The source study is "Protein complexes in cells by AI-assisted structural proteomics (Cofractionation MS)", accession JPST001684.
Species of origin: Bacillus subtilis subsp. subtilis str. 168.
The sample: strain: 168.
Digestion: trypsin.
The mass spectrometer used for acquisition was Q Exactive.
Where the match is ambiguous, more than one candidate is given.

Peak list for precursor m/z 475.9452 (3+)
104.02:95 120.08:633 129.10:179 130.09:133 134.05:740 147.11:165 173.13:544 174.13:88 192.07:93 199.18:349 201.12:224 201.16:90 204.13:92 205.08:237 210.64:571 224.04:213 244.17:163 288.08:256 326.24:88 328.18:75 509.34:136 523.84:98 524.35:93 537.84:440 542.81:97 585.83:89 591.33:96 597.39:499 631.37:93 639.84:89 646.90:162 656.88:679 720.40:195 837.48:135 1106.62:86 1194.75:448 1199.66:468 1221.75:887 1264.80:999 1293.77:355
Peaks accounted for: y1 +D at 134.05, y2 +A at 205.08, y10 at 1199.66, y11²⁺ +I at 656.88, b9²⁺ at 537.84, b10 +F at 1221.75, b11²⁺ +A at 646.90, a2 at 199.18, imm. F at 120.08
First choice: LIDRPIRPLFAD (99%)
Modifications: none
Chemical formula: C66H108N18O17
Backbone bonds with an ion: 5 of 11
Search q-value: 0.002
From protein: Polyribonucleotide nucleotidyltransferase (pnp, P50849)
Protein's organism: Bacillus subtilis
Neutral mass: 1424.814 Da
Stretches of unproven order: D3-L9